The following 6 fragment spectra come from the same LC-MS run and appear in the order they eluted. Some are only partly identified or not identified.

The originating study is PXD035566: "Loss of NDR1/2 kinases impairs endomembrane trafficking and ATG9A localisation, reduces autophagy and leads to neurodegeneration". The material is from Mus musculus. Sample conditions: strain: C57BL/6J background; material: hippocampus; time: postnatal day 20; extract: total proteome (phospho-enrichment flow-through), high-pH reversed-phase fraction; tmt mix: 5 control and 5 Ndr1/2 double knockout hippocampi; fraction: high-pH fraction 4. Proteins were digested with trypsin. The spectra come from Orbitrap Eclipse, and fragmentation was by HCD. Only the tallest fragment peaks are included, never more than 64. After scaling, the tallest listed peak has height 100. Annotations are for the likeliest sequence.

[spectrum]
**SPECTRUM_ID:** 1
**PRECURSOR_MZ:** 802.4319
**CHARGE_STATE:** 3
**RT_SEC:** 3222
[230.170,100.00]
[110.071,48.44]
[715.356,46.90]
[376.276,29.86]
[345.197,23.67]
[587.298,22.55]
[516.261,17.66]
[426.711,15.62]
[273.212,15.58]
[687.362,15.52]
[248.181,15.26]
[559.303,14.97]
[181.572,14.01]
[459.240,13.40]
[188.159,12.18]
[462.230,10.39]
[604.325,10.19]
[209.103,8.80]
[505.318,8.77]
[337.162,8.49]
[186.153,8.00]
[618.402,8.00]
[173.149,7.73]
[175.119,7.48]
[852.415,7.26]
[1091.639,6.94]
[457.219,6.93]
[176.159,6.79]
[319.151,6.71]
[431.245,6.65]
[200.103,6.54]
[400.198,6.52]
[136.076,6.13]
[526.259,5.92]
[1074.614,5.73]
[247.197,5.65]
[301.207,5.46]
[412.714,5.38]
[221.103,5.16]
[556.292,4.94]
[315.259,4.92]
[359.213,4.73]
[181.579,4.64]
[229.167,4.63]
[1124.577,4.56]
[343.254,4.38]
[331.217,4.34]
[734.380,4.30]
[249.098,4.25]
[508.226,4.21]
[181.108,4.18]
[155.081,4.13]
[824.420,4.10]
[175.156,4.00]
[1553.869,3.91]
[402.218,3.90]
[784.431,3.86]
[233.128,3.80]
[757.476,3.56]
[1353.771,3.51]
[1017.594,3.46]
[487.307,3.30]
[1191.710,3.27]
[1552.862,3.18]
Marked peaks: 110.071 imm(H) | 136.076 imm(Y) | 155.081 internal GP | 181.108 internal HA-CO | 200.103 internal AQ | 209.103 internal HA | 230.170 tag ion | 337.162 internal AQH | 345.197 b1 | 376.276 y1 | 402.218 b2 | 426.711 b7++ | 431.245 a3 | 459.240 b3 | 462.230 b8++ | 487.307 y2-H2O | 505.318 y2 | 516.261 b4 | 526.259 b9++ | 559.303 a5 | 587.298 b5 | 618.402 y3 | 687.362 a6 | 715.356 b6 | 757.476 y4-NH3 | 824.420 a7 | 852.415 b7 | 1017.594 y6-NH3 | 1074.614 y7-NH3 | 1091.639 y7 | 1353.771 y9 | 1552.862 y11 | 1553.869 y11 isotope
Shortlist: {"(tmt)-DGGGAQHAQYVGPYRLEK(tmt) isolated at M+1": "near certain, 99%"}
Bond coverage: 13 of 17 | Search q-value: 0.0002 | Order taken from the database: Y10-V11, G12-R15

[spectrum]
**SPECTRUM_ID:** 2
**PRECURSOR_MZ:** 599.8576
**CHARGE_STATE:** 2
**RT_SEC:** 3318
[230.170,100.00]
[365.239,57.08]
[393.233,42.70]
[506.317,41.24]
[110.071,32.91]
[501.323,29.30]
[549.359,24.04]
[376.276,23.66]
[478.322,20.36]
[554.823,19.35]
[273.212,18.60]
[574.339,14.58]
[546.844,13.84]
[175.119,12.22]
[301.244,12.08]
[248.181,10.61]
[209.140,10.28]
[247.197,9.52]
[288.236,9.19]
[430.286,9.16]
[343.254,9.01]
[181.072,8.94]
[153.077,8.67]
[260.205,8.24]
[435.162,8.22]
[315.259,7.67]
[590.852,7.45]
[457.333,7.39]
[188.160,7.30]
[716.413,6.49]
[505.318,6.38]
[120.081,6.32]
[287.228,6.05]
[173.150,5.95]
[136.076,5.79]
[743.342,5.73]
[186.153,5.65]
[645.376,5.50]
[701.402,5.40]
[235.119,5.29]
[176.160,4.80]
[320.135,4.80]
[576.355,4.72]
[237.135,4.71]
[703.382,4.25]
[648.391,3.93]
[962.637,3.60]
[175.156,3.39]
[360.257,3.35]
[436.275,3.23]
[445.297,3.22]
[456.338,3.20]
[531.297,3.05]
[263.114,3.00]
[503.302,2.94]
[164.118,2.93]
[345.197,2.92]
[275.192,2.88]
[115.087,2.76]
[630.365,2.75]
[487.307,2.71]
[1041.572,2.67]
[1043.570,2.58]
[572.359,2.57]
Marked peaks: 175.119 y1 | 230.170 tag ion | 315.259 a1 | 343.254 b1 | 487.307 b3 | 574.339 b4 | 590.852 parent-NH3++ | 645.376 b5 | 716.413 b6
Shortlist: {"(tmt)-LGSSAAPIPR isolated at M+1": "toss-up, 55%"}

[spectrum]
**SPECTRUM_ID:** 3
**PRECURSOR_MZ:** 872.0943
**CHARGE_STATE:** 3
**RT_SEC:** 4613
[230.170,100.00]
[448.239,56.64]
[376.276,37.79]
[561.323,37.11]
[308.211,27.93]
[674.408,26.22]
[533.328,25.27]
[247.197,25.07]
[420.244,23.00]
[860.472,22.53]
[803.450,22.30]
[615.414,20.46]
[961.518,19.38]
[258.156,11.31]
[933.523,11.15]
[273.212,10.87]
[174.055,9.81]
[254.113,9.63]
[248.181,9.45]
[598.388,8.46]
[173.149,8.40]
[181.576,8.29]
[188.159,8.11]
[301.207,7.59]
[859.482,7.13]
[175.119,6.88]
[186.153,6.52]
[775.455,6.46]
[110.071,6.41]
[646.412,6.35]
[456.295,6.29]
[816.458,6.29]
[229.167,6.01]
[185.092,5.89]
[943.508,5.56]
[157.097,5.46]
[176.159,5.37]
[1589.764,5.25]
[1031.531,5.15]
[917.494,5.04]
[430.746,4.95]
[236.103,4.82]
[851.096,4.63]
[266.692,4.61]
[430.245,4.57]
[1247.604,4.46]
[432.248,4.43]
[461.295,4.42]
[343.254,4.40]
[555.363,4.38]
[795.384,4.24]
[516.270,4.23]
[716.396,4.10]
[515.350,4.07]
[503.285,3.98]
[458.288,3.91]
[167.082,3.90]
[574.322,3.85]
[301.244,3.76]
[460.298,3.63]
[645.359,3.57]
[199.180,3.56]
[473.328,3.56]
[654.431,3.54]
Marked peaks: 230.170 tag ion | 266.692 y2++ | 376.276 y1 | 420.244 a1 | 448.239 b1 | 515.350 y2-NH3 | 533.328 a2 | 561.323 b2 | 615.414 y3-CH4SO | 646.412 a3 | 674.408 b3 | 775.455 a4 | 803.450 b4 | 859.482 y5-CH4SO | 860.472 b5 | 933.523 a6 | 943.508 b6-H2O | 961.518 b6 | 1031.531 y7-CH4SO | 1247.604 y9-CH4SO | 1589.764 y13-CH4SO
Shortlist: {"(tmt)-W(diox)LLEGTPSSASEGDEDM(ox)RK(tmt)": "long shot, 35%"}

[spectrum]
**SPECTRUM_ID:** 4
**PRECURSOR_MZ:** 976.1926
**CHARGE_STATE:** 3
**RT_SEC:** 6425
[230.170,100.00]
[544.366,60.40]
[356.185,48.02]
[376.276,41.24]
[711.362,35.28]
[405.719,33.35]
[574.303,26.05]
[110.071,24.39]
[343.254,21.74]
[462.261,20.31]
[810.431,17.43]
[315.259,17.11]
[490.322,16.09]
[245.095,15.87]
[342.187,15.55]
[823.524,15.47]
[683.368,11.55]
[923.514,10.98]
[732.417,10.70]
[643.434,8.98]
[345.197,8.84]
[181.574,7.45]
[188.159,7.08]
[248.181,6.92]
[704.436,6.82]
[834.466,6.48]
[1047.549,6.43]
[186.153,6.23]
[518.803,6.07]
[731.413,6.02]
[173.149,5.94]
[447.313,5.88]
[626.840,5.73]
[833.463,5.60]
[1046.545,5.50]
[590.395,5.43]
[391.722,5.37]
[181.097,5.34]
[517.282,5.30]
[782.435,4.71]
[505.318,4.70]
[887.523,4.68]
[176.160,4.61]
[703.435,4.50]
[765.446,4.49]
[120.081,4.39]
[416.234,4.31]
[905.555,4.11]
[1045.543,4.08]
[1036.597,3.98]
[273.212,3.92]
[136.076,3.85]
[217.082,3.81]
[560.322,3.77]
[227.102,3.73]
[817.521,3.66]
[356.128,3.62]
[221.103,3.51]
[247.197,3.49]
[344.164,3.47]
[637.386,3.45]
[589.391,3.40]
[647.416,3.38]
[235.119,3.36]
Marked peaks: 110.071 imm(H) | 217.082 internal TD | 227.102 internal EP | 230.170 tag ion | 245.095 internal PM(ox) | 344.164 internal PM(ox)V | 345.197 b1 | 356.185 b5++ | 376.276 y1 | 405.719 b6++ | 416.234 b2 | 447.313 y2 | 462.261 b7++ | 517.282 b3 | 518.803 b8++ | 544.366 y3 | 560.322 b9-H2O++ | 574.303 b4 | 626.840 b10++ | 643.434 y4 | 683.368 a5 | 711.362 b5 | 782.435 a6 | 810.431 b6 | 823.524 y6-CH4SO | 887.523 y6 | 923.514 b7 | 1036.597 b8
Shortlist: {"(tmt)-DATGHVLLTDSELSLQEPM(ox)VPAK(tmt) isolated at M+1": "very likely, 95%"}
Bond coverage: 14 of 22 | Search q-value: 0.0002 | Order taken from the database: T9-D10, S11-E17, P18-M19

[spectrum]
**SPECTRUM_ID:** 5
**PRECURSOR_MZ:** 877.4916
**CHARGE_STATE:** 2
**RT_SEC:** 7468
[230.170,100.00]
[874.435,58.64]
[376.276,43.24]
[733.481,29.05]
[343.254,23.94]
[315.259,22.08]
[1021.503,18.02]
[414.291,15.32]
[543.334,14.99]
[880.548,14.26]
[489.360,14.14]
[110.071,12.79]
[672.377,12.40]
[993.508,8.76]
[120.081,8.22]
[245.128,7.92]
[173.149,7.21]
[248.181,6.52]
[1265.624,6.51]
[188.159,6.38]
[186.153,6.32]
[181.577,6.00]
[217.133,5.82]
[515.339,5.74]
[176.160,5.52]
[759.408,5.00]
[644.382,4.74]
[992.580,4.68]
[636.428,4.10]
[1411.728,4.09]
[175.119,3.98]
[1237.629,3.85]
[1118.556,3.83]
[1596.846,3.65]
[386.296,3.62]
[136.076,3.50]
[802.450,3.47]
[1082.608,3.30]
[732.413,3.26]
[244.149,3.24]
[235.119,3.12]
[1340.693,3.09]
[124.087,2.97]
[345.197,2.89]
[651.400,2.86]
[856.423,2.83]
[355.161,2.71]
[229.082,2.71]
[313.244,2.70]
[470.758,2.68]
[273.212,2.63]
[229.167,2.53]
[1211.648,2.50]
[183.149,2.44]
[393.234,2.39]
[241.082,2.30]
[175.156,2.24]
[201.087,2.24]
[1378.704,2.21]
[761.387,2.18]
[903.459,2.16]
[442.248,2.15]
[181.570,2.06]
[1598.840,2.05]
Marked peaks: 120.081 imm(F) | 201.087 internal AE | 217.133 internal FP-CO | 230.170 tag ion | 245.128 internal FP | 315.259 a1 | 343.254 b1 | 376.276 y1 | 386.296 a2 | 414.291 b2 | 489.360 y2 | 515.339 a3 | 543.334 b3 | 636.428 y3 | 644.382 a4 | 672.377 b4 | 733.481 y4 | 759.408 b5 | 856.423 b6-H2O | 874.435 b6 | 880.548 y5 | 993.508 a7 | 1021.503 b7 | 1082.608 y7 | 1118.556 b8 | 1211.648 y8 | 1237.629 a9 | 1265.624 b9 | 1340.693 y9 | 1378.704 b10 | 1411.728 y10
Shortlist: {"(tmt)-IAEESN(deam)FPFIK(tmt)": "near certain, 99%"}
Bond coverage: 10 of 10 | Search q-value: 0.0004 | Order taken from the database: none

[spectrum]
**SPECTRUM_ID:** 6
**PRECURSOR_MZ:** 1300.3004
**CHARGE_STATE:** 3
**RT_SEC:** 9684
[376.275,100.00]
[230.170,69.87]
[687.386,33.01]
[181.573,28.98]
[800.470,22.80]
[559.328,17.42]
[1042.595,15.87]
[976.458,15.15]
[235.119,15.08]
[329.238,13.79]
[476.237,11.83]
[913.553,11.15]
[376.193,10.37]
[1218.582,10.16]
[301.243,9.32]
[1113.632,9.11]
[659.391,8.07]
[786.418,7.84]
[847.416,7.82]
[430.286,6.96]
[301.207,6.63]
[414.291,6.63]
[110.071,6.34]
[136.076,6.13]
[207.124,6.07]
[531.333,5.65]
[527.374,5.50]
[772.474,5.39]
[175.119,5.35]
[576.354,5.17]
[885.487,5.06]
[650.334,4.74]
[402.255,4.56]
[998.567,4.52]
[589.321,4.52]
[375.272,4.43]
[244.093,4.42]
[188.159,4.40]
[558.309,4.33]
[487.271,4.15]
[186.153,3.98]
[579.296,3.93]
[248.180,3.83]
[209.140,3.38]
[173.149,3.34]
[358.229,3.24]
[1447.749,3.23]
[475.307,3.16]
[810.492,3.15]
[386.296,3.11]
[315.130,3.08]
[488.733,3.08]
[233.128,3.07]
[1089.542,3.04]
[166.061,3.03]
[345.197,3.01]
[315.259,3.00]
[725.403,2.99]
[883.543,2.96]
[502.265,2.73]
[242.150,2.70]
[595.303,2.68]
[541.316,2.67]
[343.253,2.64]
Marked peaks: 110.071 imm(H) | 136.076 imm(Y) | 175.119 y1 | 230.170 tag ion | 376.193 y3 | 476.237 b2 | 589.321 b3 | 847.416 b6 | 976.458 b7 | 1089.542 b8 | 1218.582 b9 | 1447.749 y12
Shortlist: {"(tmt)-MDLSGNEIEYMEPHVFETVPYLQTLQLDSNR isolated at M+1": "very likely, 90%"}
Bond coverage: 9 of 30 | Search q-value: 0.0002 | Order taken from the database: M1-D2, S4-N6, Y10-V19, P20-D28, S29-N30